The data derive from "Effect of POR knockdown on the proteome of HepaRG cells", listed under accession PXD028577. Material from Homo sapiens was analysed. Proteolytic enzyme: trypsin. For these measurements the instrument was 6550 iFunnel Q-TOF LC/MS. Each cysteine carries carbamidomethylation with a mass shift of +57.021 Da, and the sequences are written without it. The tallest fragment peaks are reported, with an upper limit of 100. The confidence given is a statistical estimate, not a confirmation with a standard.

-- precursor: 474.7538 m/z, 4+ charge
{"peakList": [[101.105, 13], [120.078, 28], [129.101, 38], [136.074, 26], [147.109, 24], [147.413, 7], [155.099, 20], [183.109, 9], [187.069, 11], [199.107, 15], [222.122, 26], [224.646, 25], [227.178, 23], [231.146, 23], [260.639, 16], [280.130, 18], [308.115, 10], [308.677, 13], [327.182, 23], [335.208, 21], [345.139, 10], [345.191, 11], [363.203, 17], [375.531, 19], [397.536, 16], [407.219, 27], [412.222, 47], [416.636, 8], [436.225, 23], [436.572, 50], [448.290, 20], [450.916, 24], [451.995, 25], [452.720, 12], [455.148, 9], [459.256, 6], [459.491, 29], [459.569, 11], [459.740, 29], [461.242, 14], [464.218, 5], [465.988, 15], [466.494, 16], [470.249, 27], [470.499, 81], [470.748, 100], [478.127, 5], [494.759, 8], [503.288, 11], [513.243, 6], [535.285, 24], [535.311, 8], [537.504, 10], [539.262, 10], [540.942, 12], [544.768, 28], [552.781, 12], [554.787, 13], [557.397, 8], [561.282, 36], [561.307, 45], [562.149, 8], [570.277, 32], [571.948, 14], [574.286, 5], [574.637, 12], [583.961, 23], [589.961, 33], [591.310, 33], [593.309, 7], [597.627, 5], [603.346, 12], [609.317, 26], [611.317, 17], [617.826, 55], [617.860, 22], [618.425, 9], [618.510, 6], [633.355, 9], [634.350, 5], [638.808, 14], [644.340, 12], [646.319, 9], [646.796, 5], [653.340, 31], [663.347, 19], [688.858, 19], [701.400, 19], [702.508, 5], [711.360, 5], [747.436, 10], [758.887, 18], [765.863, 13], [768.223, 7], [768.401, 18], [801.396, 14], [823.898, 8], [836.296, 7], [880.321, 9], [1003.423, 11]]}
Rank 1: unknown
Precursor neutral mass: 1894.986 Da